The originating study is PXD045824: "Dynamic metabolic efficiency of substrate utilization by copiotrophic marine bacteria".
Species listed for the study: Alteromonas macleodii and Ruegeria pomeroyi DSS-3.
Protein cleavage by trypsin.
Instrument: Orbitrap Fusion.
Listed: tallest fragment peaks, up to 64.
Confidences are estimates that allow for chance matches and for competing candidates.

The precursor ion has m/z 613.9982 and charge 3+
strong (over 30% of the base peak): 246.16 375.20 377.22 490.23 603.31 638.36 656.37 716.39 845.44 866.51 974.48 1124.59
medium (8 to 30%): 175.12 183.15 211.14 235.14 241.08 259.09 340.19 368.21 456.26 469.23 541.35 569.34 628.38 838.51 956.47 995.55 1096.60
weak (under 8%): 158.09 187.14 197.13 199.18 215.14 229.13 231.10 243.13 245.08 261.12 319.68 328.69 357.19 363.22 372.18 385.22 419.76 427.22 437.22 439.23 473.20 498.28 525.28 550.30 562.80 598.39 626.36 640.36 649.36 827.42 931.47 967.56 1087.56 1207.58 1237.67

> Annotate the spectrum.
175.12 -> y1 +R | 246.16 -> y2 +A | 375.20 -> y3 +E | 490.23 -> y4 +D | 603.31 -> y5 +I | 716.39 -> y6 +I | 845.44 -> y7 +E | 974.48 -> y8 +E | 1087.56 -> y9 +I | 385.22 -> b3 +LRD | 456.26 -> b4 +A | 569.34 -> b5 +I | 656.37 -> b6 +S | 328.69 -> b6 2+ | 377.22 -> b7 2+ +P | 866.51 -> b8 +I | 995.55 -> b9 +E | 498.28 -> b9 2+ | 1124.59 -> b10 +E | 562.80 -> b10 2+ | 1237.67 -> b11 +I | 158.09 -> y1-NH3 | 229.13 -> y2-NH3 | 357.19 -> y3-H2O | 473.20 -> y4-NH3 | 827.42 -> y7-H2O | 956.47 -> y8-H2O | 439.23 -> b4-NH3 | 638.36 -> b6-H2O | 319.68 -> b6-H2O 2+ | 368.21 -> b7-H2O 2+ | 541.35 -> a5 | 628.38 -> a6 | 838.51 -> a8 | 967.56 -> a9 | 1096.60 -> a10 | 183.15 -> int PI-CO | 211.14 -> int PI | 215.14 -> int IE-CO | 231.10 -> int EE-CO | 241.08 -> int EE-H2O | 243.13 -> int IE | 245.08 -> int DE | 259.09 -> int EE | 372.18 -> int IEE | 427.22 -> int SPIE | 469.23 -> int PIEE

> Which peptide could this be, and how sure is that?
{"LRDAISPIEEIIDEAR": "99%"}

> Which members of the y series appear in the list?
y1, y2, y3, y4, y5, y6, y7, y8 and y9.

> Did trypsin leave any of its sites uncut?
1, C-terminal to R2.

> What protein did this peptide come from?
3,4-dihydroxy-2-butanone 4-phosphate synthase (ribB, Q5LSK6, Ruegeria pomeroyi), residues 13 to 28.